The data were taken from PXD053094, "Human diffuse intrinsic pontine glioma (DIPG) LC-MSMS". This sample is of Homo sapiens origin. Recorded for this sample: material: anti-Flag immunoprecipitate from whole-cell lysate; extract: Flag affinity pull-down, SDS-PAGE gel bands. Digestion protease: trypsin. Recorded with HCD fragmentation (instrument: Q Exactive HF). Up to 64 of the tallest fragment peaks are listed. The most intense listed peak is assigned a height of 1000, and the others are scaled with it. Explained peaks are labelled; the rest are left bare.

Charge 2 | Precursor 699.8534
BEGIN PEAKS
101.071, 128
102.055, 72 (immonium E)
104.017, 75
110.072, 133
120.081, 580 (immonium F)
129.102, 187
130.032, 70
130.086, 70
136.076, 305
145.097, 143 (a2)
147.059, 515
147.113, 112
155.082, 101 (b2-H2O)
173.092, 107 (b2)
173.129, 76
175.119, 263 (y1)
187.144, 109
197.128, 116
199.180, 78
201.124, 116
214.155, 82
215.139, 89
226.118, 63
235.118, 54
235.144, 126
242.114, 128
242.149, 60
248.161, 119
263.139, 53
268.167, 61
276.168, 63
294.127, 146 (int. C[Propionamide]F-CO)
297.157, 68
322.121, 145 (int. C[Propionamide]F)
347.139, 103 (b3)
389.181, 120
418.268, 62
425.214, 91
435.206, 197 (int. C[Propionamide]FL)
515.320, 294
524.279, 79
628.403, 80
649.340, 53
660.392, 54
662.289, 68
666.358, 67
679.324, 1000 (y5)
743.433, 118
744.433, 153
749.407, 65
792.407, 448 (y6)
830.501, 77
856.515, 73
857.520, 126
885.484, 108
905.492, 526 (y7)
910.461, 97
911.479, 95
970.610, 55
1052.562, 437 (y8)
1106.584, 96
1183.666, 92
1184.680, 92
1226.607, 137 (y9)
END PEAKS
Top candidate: TAC[Propionamide]FLLPMFER
Confidence: near certain
Modified residues: propionamide on C3; Elemental formula: C64H99N15O16S2; Theoretical neutral mass: 1397.6836 Da; Error: +6.2 ppm; Explained intensity: 46%; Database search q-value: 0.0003; Order not fixed by the main ion series: T1-A2, P7-E10